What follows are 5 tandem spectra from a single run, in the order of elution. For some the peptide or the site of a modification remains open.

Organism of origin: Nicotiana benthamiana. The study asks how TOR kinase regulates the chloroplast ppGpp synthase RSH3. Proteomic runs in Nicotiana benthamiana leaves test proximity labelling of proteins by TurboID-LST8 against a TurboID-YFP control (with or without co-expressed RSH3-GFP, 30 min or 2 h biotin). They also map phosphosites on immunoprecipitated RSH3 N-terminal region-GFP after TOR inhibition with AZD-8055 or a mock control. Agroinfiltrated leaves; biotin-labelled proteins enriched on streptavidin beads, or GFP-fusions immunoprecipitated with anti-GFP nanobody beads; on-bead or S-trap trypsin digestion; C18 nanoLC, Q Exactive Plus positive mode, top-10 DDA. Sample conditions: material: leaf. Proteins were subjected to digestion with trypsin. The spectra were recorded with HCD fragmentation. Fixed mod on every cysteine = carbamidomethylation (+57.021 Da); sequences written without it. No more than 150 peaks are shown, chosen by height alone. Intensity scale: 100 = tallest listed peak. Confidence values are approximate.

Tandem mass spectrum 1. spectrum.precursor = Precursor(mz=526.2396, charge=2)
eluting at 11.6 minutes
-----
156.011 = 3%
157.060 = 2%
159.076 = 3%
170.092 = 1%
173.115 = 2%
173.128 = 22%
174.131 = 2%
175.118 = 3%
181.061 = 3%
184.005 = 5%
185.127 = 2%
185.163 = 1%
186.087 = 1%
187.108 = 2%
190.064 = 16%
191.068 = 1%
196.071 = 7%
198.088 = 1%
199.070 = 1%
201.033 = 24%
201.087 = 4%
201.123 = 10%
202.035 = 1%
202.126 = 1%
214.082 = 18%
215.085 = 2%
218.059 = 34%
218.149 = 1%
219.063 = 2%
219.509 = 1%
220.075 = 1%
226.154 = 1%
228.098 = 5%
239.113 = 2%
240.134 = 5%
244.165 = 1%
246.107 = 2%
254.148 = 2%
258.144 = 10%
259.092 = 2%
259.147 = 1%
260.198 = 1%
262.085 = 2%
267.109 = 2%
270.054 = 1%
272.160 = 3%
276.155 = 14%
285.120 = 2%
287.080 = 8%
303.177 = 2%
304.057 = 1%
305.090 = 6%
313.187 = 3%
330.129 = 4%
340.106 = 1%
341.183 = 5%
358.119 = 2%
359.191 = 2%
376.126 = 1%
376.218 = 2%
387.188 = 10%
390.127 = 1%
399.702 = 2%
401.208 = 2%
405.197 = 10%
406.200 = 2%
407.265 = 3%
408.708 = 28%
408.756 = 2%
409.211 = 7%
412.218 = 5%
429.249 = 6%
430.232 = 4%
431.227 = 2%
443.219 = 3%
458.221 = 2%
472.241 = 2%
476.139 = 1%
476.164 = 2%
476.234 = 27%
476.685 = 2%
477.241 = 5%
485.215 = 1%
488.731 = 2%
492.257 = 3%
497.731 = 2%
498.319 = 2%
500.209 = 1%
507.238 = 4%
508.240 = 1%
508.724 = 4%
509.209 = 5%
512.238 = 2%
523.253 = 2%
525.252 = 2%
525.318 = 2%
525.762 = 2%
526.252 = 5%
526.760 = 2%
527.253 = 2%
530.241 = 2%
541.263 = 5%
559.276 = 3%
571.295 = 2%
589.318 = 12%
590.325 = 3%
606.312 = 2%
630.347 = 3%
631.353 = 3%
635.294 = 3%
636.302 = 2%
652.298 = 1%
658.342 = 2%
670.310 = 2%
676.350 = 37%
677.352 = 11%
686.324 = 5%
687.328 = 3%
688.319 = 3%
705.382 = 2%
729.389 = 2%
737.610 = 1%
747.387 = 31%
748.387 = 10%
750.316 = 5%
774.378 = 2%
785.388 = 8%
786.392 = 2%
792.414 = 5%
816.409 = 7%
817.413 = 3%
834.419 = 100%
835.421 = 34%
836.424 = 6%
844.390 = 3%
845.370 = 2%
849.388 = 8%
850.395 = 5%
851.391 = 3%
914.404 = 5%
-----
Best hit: no reliable match

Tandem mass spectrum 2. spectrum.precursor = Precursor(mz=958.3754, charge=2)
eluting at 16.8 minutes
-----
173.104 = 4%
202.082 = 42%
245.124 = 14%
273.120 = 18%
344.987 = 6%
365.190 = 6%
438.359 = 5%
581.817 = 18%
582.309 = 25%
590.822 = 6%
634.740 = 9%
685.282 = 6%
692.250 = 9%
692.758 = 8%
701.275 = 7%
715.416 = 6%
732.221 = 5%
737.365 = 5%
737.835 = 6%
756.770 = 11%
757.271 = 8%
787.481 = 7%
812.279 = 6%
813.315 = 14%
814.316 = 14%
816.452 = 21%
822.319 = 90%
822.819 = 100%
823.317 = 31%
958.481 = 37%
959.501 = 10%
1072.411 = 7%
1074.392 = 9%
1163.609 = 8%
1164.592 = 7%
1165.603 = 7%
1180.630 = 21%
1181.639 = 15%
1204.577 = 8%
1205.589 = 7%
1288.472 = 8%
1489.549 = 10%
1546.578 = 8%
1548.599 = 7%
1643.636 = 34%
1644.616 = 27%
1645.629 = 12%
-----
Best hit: SGGAPGGGSSEEEEDGHDEL, 90%
Calculated monoisotopic mass: 1914.7351 Da
Matched intensity: 51%
Order not fixed by the main ion series: S1-G3, G7-S9, S10-E11, D15-L20
Fragment ions:
685.282  y6
1072.411  y9
1288.472  y11
1489.549  y14
1546.578  y15
1643.636  y16
822.319  y16^2
202.082  b3
273.120  b4
813.315  y16-18^2
245.124  a4
822.819  y16^2 iso1
823.317  y16^2 iso2

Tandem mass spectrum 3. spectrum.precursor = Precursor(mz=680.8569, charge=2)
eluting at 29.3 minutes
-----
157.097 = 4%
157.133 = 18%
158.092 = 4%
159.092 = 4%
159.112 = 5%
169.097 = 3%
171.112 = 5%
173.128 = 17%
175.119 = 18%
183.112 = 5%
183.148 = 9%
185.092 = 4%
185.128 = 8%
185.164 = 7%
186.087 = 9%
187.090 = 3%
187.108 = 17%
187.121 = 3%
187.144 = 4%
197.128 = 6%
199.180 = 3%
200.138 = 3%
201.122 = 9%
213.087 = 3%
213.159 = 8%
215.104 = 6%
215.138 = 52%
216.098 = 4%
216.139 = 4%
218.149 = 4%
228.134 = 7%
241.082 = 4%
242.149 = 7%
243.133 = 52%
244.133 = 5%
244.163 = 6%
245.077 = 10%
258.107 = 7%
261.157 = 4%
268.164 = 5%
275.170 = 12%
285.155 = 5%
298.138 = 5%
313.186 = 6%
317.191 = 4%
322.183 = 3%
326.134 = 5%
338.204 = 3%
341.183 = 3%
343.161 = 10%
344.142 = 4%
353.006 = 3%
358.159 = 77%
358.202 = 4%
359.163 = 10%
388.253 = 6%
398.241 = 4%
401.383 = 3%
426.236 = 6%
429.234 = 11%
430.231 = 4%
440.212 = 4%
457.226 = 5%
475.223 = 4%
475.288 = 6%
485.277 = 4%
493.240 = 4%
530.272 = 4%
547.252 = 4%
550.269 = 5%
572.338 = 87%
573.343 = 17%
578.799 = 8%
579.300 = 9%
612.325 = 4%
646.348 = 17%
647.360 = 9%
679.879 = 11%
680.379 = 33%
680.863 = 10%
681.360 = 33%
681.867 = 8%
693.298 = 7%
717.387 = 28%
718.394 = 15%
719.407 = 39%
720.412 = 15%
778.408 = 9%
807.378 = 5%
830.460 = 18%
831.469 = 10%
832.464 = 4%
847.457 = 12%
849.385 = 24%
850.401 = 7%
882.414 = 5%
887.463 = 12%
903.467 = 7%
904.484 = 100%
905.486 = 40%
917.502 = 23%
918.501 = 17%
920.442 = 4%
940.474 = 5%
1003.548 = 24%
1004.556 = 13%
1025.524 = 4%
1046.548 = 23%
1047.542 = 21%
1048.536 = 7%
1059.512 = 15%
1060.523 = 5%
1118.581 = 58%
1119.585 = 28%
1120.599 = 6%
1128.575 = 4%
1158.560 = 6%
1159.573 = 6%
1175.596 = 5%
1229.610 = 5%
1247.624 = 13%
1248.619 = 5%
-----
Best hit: IEDVGQFPSLGAK, 99%
Calculated monoisotopic mass: 1359.7034 Da
Matched intensity: 55%
Order not fixed by the main ion series: A12-K13
Fragment ions:
218.149  y2
275.170  y3
388.253  y4
475.288  y5
572.338  y6
719.407  y7
847.457  y8
904.484  y9
1003.548  y10
1118.581  y11
1247.624  y12
243.133  b2
358.159  b3
457.226  b4
200.138  y2-18
201.122  y2-17
887.463  y9-17
1229.610  y12-18
215.138  a2
429.234  a4
157.097  int VG
158.092  int GQ-28
171.112  int LG
185.092  int PS
186.087  int GQ
187.108  int DV-28
215.104  int DV
242.149  int LGA
245.077  int ED
285.155  int VGQ
326.134  int EDV-18
344.142  int EDV
426.236  int PSLGA
187.090  int GQ iso1
216.139  a2 iso1
359.163  b3 iso1
573.343  y6 iso1
720.412  y7 iso1
905.486  y9 iso1
1004.556  y10 iso1
1119.585  y11 iso1
1248.619  y12 iso1

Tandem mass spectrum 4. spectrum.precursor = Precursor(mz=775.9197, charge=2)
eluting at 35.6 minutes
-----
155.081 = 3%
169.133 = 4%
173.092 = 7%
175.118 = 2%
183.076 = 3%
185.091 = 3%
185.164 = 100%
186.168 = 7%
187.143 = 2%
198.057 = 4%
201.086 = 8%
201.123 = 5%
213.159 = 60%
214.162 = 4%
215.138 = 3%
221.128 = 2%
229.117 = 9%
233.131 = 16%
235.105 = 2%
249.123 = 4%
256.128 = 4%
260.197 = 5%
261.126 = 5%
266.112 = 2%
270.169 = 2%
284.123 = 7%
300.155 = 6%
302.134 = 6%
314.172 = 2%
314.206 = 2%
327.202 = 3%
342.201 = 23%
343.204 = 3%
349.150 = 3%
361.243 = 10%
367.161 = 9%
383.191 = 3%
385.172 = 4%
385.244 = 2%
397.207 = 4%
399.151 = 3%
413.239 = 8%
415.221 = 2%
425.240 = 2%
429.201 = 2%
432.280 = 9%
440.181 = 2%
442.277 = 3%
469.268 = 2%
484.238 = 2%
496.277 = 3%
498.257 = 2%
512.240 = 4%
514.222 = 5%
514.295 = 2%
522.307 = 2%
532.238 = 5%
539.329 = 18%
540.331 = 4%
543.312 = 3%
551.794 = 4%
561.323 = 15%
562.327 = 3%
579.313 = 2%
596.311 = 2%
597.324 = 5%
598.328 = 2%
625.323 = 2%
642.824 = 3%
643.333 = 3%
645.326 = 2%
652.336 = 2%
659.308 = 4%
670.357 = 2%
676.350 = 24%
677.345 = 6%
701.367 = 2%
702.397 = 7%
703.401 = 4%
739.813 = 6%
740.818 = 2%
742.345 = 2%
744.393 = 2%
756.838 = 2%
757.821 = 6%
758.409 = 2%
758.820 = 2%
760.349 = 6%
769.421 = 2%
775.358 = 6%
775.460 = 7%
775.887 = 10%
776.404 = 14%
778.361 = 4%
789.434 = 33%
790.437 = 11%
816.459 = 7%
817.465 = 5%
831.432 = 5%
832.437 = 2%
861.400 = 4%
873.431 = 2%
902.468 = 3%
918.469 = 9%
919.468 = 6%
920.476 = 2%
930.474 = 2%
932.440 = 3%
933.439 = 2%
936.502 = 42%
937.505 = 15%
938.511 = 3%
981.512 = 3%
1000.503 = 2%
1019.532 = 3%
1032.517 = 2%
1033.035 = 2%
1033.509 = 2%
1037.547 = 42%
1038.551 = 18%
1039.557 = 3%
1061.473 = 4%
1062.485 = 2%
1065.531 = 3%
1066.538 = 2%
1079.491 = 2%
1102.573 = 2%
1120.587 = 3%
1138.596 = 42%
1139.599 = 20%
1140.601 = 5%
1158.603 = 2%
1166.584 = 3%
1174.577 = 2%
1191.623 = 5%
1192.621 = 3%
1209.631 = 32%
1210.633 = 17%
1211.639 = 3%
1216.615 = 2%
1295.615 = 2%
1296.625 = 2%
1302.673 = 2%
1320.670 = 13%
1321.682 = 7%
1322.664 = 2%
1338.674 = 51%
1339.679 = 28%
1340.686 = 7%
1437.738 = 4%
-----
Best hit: LVEATTFLDEATIK, 99%
Calculated monoisotopic mass: 1549.8239 Da
Matched intensity: 70%
Order not fixed by the main ion series: I13-K14
Fragment ions:
260.197  y2
361.243  y3
432.280  y4
561.323  y5
676.350  y6
789.434  y7
936.502  y8
1037.547  y9
1138.596  y10
1209.631  y11
1338.674  y12
1437.738  y13
213.159  b2
342.201  b3
413.239  b4
543.312  y5-18
1019.532  y9-18
1120.587  y10-18
1191.623  y11-18
596.311  y11-18^2
1320.670  y12-18
496.277  b5-18
597.324  b6-18
744.393  b7-18
185.164  a2
314.206  a3
385.244  a4
155.081  int AT-18
173.092  int AT
183.076  int EA-18
187.143  int TI-28
201.086  int EA
201.123  int VE-28
215.138  int TI
221.128  int TF-28
229.117  int VE
249.123  int TF
284.123  int EAT-18
300.155  int VEA
302.134  int EAT
415.221  int EATI
186.168  a2 iso1
214.162  b2 iso1
343.204  b3 iso1
562.327  y5 iso1
598.328  b6-18 iso1
790.437  y7 iso1
937.505  y8 iso1
938.511  y8 iso2
1038.551  y9 iso1
1039.557  y9 iso2
1139.599  y10 iso1
1140.601  y10 iso2
1192.621  y11-18 iso1
1210.633  y11 iso1
1211.639  y11 iso2
1321.682  y12-18 iso1
1339.679  y12 iso1
1340.686  y12 iso2

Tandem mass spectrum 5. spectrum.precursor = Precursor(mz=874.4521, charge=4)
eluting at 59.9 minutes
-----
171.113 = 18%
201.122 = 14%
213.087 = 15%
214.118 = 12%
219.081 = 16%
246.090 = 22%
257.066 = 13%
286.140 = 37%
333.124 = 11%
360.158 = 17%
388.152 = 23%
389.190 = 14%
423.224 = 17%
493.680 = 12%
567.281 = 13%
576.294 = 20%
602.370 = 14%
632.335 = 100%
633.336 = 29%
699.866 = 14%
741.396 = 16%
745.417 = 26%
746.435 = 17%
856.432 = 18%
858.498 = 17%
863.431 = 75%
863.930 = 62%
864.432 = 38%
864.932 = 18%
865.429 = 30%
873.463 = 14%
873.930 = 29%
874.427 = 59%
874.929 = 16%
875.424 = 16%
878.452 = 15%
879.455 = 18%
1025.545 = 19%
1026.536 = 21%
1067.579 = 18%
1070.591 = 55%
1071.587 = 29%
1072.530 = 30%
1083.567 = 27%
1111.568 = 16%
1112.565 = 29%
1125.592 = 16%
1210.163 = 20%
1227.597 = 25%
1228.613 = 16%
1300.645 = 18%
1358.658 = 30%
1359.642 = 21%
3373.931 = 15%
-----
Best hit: no peptide assigned